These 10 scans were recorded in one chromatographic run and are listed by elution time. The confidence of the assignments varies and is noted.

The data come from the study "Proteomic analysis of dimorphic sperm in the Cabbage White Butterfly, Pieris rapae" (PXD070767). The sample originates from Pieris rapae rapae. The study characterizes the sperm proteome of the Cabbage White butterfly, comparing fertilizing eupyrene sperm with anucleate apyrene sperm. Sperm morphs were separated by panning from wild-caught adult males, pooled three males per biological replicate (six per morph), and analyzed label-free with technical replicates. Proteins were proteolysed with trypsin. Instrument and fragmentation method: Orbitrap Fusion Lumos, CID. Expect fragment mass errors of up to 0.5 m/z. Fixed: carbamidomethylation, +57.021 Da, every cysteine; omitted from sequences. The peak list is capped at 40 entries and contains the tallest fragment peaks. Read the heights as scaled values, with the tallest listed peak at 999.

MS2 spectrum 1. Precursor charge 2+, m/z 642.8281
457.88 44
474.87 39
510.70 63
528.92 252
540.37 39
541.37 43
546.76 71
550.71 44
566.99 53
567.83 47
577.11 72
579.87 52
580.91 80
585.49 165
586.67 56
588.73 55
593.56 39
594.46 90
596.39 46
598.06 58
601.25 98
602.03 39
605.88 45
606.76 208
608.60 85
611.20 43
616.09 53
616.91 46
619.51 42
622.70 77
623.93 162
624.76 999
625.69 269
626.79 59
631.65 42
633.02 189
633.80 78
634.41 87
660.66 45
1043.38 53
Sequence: LQNQTVGPNGEK 60%
Precursor neutral mass: 1283.642 Da
Ion assignments: 585.49 (b5), 601.25 (y6), 586.67 (b5 13C), 1043.38 (y10)

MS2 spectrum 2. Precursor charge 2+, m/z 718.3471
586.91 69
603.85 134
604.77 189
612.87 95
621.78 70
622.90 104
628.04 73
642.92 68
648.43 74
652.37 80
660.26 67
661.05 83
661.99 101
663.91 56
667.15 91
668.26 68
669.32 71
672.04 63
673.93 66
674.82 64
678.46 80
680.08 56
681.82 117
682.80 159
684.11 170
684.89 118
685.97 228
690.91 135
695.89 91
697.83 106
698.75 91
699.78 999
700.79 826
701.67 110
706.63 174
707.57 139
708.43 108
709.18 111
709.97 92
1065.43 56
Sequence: LQEASAQQQYNR 40%
Precursor neutral mass: 1434.680 Da
Ion assignments: 709.18 (precursor-H2O^2), 661.99 (y11^2), 1065.43 (y9)

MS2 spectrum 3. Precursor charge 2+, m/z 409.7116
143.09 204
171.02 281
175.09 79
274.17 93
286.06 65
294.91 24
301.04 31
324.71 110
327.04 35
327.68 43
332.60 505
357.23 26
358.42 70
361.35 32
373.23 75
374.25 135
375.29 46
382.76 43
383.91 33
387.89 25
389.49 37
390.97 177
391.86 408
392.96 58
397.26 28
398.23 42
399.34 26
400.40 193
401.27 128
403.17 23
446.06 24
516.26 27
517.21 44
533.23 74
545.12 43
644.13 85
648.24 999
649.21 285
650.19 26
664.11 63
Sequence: AVDCVVR 95%
Modifications: only the fixed ones
Theoretical neutral mass: 817.4116 Da
Precursor neutral mass: 817.409 Da
Ion assignments: 648.24 (y5), 649.21 (y5 13C), 171.02 (b2), 143.09 (a2), 400.40 (precursor-H2O^2), 374.25 (y6^2), 324.71 (y5^2), 274.17 (y2), 644.13 (b6), 175.09 (y1), 373.23 (y3), 533.23 (y4), 286.06 (b3), 517.21 (a5), 545.12 (b5), 516.26 (y4-NH3), 446.06 (b4)

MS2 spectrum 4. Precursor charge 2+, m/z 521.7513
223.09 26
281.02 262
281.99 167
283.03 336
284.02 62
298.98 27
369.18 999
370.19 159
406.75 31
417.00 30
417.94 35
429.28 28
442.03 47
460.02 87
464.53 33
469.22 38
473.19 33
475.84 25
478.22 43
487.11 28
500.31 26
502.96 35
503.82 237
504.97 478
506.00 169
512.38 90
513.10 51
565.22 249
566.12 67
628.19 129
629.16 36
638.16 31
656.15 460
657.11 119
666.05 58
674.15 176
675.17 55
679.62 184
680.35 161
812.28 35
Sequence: ETSCPVPPR 35%
Precursor neutral mass: 1041.488 Da
Ion assignments: 369.18 (y3), 656.15 (b6-H2O), 283.03 (y5^2), 565.22 (y5), 674.15 (b6), 370.19 (y3 13C), 657.11 (b6-H2O 13C), 460.02 (b4-H2O), 566.12 (y5 13C), 675.17 (b6 13C), 478.22 (b4), 812.28 (y7), 406.75 (y7^2)

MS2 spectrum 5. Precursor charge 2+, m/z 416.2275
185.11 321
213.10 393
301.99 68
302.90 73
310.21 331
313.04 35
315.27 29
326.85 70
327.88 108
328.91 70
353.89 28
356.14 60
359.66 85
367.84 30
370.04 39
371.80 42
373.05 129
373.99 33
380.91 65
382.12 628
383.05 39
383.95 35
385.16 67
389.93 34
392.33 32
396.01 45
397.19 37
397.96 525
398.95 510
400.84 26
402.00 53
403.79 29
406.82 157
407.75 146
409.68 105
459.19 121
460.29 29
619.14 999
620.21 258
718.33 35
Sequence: IVCGLNR 75%
Precursor neutral mass: 830.440 Da
Ion assignments: 619.14 (y5), 213.10 (b2), 310.21 (y5^2), 185.11 (a2), 620.21 (y5 13C), 406.82 (precursor-H2O^2), 373.05 (b3), 459.19 (y4), 359.66 (y6^2), 385.16 (y3-NH3), 718.33 (y6), 373.99 (b3 13C), 460.29 (y4 13C)

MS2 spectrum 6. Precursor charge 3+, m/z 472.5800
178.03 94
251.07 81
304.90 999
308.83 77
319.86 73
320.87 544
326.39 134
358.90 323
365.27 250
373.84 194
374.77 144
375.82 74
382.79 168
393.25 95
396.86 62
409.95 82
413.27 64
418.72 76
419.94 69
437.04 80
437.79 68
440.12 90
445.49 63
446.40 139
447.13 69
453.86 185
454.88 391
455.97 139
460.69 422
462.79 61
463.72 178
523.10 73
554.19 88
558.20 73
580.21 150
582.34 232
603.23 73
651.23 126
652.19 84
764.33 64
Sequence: EGHQVTLAQSFAK 50%
Precursor neutral mass: 1414.718 Da
Ion assignments: 365.27 (y3), 382.79 (y7^2), 580.21 (y5), 326.39 (y6^2 or b6^2), 651.23 (y6), 418.72 (b8^2), 764.33 (y7)

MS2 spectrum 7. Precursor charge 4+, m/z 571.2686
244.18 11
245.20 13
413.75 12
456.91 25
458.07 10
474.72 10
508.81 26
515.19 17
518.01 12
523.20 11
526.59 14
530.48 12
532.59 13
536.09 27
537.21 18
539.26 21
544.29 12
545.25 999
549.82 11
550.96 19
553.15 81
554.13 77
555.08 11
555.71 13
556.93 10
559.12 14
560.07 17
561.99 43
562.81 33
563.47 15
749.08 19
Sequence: not identified
Precursor neutral mass: 2281.045 Da

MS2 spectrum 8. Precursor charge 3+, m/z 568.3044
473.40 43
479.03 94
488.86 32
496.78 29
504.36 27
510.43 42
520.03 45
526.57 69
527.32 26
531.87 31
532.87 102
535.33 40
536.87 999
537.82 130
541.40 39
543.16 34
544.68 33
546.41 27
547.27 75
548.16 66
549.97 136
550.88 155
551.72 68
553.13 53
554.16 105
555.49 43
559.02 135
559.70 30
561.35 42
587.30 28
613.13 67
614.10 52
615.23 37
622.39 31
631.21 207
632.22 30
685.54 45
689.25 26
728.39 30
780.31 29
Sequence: unknown
Precursor neutral mass: 1701.891 Da

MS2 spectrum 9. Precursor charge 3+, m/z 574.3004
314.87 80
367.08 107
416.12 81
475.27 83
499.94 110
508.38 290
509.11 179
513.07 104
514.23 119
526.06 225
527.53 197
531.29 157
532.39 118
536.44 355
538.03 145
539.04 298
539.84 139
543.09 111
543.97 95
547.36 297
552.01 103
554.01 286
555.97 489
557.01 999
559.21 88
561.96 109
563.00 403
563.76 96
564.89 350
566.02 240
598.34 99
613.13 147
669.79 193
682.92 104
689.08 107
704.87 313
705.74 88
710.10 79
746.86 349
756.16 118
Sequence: NPTALMFMFHIASLK 75%
Precursor neutral mass: 1719.879 Da
Ion assignments: 536.44 (y14^3), 704.87 (y12^2), 547.36 (y9^2), 527.53 (b9^2), 531.29 (y5), 613.13 (y10^2)

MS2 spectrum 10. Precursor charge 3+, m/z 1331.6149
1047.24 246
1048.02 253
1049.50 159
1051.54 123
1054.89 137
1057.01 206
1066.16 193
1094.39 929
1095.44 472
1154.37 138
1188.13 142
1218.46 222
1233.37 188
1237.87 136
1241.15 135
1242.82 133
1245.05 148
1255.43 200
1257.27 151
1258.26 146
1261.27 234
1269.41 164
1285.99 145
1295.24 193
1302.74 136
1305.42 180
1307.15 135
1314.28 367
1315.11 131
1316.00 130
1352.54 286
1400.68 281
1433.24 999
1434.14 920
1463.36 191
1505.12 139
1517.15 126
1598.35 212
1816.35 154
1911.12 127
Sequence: none found
Precursor neutral mass: 3991.823 Da